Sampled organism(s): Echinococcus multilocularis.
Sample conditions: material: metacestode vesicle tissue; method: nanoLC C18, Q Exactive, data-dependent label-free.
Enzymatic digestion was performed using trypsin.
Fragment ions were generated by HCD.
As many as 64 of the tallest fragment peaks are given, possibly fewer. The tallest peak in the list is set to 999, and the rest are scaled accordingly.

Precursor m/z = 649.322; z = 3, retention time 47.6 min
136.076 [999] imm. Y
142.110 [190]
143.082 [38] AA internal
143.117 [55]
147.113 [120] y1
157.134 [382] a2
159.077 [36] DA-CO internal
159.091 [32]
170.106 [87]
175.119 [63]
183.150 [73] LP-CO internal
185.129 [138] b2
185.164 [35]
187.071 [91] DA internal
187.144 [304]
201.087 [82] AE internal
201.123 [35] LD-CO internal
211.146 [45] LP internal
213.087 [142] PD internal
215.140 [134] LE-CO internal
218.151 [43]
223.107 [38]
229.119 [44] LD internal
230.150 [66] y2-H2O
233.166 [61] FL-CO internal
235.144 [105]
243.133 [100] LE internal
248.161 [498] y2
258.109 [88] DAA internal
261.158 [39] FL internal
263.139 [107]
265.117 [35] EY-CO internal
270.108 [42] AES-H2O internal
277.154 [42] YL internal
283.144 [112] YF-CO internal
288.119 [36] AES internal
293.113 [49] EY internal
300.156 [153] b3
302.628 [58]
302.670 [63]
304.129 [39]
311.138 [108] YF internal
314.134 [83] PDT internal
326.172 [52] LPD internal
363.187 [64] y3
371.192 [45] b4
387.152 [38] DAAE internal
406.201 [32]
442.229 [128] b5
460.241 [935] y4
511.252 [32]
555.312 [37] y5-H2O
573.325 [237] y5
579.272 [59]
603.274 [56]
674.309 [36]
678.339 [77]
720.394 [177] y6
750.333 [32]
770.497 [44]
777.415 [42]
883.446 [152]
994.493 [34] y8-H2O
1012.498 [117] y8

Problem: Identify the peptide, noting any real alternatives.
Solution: ALDAAESYLEYFLPDTK, probability 99%

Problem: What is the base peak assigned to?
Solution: The signal at m/z 136.076 is annotated imm. Y: the immonium ion of tyrosine.

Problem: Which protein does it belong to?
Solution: Sj ts4 protein (EmuJ_000393000, A0A068XWY5), residues 118 to 134.

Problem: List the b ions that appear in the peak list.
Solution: b2, b3, b4 and b5.